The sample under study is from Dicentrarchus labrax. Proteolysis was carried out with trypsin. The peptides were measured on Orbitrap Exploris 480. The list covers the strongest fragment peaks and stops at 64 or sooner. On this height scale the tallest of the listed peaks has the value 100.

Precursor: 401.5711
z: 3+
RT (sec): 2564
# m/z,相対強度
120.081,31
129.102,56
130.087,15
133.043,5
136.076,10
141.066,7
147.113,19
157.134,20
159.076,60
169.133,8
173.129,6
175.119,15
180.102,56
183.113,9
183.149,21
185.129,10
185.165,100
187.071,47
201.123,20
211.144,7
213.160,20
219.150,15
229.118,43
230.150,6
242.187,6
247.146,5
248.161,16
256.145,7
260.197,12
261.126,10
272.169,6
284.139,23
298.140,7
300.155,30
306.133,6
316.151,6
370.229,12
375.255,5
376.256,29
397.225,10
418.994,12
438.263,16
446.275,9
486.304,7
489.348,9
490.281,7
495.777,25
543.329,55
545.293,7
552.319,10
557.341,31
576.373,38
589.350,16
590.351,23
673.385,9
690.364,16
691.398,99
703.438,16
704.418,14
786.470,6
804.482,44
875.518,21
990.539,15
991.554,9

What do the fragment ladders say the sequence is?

Precursor: m/z 401.5711; charge: 3+; neutral mass: 1201.691 Da.

With water plus a proton (19.018) as the starting point, the y ladder from the C-terminus reads:
y1 147.113: +128.095 = K
y2 248.161: +101.048 = T
y3 376.256: +128.095 = K
y5 576.373: +200.117 = maybe L/I + S, or T + V; order not shown
y6 691.398: +115.025 = D
y7 804.482: +113.084 = L/I
y8 875.518: +71.036 = A
y9 990.539: +115.021 = D
MH+ - last y ion: 212.16 = maybe L/I + V; order not shown

The steps fix [gap 212.16]DALD[gap 200.117]KTK, where a mass stands for residues that they leave open. L = Leu or Ile.

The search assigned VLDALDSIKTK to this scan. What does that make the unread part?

212.16 = VL (calculated 212.152)
200.117 = SI (calculated 200.116)
Peptide mass: 1201.692 Da (calculated).

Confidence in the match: 0.99
Peaks accounted for:
147.113,y1+
248.161,y2+
376.256,y3+
576.373,y5+
691.398,y6+
804.482,y7+
875.518,y8+
438.263,y8++
990.539,y9+
495.777,y9++
552.319,y10++
213.160,b2+
129.102,y1-H2O+
130.087,y1-NH3+
230.150,y2-H2O+
673.385,y6-H2O+
786.470,y7-H2O+
185.165,a2+
298.140,int(LDS-H2O)
300.155,int(LDA)
316.151,int(LDS)